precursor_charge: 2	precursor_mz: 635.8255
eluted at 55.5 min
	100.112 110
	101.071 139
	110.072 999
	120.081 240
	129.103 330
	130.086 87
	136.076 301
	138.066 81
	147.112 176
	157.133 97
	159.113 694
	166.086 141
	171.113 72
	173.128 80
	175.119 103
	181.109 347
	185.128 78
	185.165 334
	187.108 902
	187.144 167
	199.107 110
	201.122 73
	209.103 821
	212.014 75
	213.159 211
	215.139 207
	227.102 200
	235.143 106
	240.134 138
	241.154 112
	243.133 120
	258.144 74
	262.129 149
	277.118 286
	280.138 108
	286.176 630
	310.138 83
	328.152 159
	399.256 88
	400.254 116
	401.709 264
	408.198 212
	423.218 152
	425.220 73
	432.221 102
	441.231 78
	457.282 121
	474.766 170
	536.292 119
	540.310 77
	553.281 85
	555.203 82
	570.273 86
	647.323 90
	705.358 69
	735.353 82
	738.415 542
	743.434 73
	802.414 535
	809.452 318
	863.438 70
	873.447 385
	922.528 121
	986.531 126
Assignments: 166.09 (y1 +F), 735.35 (y6), 209.10 (b2 +HA), 280.14 (b3 +A), 408.20 (b4 +Q), 536.29 (b5 +K), 863.44 (b8 +PET), 432.22 (b8^2), 553.28 (b10^2 +LE), 277.12 (y2-H2O), 262.13 (b3-H2O), 423.22 (b8-H2O^2), 181.11 (a2), 310.14 (internal-PET-H2O), 328.15 (internal-PET), 441.23 (internal-PETL), 570.27 (internal-PETLE), 101.07 (imm(Q)), 110.07 (imm(H)), 120.08 (imm(F))
ID: HAAQKPETLEF (high)
Mods: none; Elemental formula: C57H87N15O18; Backbone bonds with an ion: 6 of 10; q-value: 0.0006; Observed mass: 1269.636 Da
Probably co-isolated: SVVIAPTM[+15.9949]GPGVK/2 at m/z 636.36, with 147.11 (y1), 187.11 (b2), 286.18 (b3), 399.26 (b4), 400.25 (y4), 457.28 (y5), 705.36 (y7), 802.41 (y8), 873.45 (y9), 986.53 (y10)

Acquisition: Multi-omics study (metagenomics, metatranscriptomics, metabolomics and metaproteomics) of fecal microbiomes from people with Parkinson's disease, people with idiopathic REM sleep behaviour disorder (a prodrome of Parkinson's disease) and healthy controls. These runs are label-free metaproteomics of stool samples, aimed at functional differences of the gut microbiome between the groups. The sample: organism: human gut metagenome; material: feces. Proteins were subjected to digestion with trypsin. Recorded on Q Exactive HF.